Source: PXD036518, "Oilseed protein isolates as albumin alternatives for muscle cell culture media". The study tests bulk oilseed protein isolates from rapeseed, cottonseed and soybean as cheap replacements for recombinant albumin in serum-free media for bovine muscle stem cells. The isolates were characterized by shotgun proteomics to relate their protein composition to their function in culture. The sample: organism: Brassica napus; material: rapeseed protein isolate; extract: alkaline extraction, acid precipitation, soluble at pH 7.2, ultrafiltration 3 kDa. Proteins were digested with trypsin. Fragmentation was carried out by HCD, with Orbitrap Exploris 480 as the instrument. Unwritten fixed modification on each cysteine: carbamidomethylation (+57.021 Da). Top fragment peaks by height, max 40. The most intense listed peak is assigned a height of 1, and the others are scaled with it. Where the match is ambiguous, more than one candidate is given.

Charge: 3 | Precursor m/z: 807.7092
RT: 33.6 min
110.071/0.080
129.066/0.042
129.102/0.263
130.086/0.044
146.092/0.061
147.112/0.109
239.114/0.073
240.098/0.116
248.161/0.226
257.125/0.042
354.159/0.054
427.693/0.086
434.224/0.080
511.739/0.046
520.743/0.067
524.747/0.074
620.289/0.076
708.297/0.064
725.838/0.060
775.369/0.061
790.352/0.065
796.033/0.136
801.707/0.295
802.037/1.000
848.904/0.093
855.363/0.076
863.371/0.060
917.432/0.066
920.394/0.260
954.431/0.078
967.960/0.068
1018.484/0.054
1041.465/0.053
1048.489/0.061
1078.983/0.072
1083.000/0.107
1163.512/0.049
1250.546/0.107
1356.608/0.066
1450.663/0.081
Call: QQETTHFVSLSDKGNEGEGETK [0.99]
PTMs: none; Formula: C100H157N29O41; Mass error: -1.4 ppm; Explained intensity: 91%; Observed mass: 2420.106 Da; Order not fixed by the main ion series: S9-L10, N15-E16, G17-E18, G19-E20
Peak assignments:
147.11 → y1+ +K
248.16 → y2+ +T
434.22 → y4+ +GE
620.29 → y6+ +GE
863.37 → y8+ +NE
920.39 → y9+ +G
1048.49 → y10+ +K
524.75 → y10++
1163.51 → y11+ +D
1250.55 → y12+ +S
1450.66 → y14+ +SL
725.84 → y14++
775.37 → y15++ +V
848.90 → y16++ +F
917.43 → y17++ +H
967.96 → y18++ +T
1018.48 → y19++ +T
1083.00 → y20++ +E
257.13 → b2+ +QQ
129.10 → y1-H2O+
130.09 → y1-NH3+
239.11 → b2-H2O+
240.10 → b2-NH3+
708.30 → b6-NH3+
354.16 → b6-H2O++
855.36 → b7-NH3+
427.69 → b7-H2O++
954.43 → b8-NH3+
1041.47 → b9-NH3+
520.74 → b9-H2O++
1356.61 → b12-NH3+
801.71 → p-H2O+++
802.04 → p-NH3+++
110.07 → Imm-H